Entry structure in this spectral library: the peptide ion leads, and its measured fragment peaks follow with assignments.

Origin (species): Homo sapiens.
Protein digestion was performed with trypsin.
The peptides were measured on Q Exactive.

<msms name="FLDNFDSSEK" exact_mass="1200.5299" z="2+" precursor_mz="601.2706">
<mass>120.08 129.10 147.11 157.10 175.12 230.08 233.17 240.14 244.17 258.15 261.16 276.17 288.20 363.19 450.22 535.25 565.25 664.29 712.31 826.36 860.41 941.38 1045.50</mass>
<RelativeIntensity>9 2 1 2 2 1 14 1 1 1 2 3 2 3 14 6 9 9 14 26 37 100 15</RelativeIntensity>
<label>"imm(F)" "y1-H2O" "y1" "" "" "int DN" "a2" "" "" "y2-H2O" "b2" "" "" "y3" "y4" "" "y5" "" "y6" "y7" "" "y8" ""</label>
</msms>
Confidence: near certain